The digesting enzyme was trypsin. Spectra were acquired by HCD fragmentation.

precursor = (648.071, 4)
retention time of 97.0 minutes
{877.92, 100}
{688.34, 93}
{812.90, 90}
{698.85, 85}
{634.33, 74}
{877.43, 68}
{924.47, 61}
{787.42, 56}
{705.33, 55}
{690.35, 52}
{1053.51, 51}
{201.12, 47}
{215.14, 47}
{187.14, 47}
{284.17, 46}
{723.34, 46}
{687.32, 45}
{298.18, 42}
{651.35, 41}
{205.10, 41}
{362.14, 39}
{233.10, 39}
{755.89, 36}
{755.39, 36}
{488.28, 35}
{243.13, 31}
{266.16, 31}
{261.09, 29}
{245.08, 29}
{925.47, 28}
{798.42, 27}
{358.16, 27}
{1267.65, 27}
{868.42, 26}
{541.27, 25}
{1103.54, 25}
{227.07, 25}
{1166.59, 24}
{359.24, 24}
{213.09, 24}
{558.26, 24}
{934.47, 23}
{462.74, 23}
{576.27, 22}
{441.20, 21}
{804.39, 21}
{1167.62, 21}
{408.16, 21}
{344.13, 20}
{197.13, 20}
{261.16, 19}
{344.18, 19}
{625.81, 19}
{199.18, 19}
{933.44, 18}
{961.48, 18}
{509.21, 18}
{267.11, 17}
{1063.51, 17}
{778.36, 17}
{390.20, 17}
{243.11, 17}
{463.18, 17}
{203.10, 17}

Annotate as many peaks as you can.
284.17 y2, 541.27 y4, 688.34 y5, 787.42 y6, 924.47 y7, 462.74 y7^2, 1053.51 y8, 1166.59 y9, 1267.65 y10, 634.33 y10^2, 698.85 y11^2, 755.39 y12^2, 812.90 y13^2, 877.43 y14^2, 215.14 b2, 576.27 b5, 723.34 b6, 266.16 y2-18, 625.81 y10-17^2, 804.39 y13-17^2, 868.42 y14-18^2, 925.47 y15-17^2, 1063.51 y17-17^2, 197.13 b2-18, 298.18 b3-18, 558.26 b5-18, 705.33 b6-18, 187.14 a2, 203.10 internal TT, 205.10 internal TM-28, 227.07 internal ED-18, 233.10 internal TM, 243.13 internal LE, 245.08 internal ED, 261.09 internal ME, 261.16 internal FL, 267.11 internal EH, 344.13 internal TME-18, 344.18 internal LET, 358.16 internal LED, 362.14 internal TME, 390.20 internal EFL, 408.16 internal MEF, 463.18 internal TTME, 509.21 internal TMEF, 755.89 y12^2 M+1, 877.92 y14^2 M+1

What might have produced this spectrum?
LTTMEFLEDLETLEHVFEQHK
Confidence: 99%
Close rivals: nothing close

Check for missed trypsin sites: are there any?
No, none.

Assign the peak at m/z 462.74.
m/z 462.74 is due to y7^2, that is, the last 7 residues (HVFEQHK), charge 2+.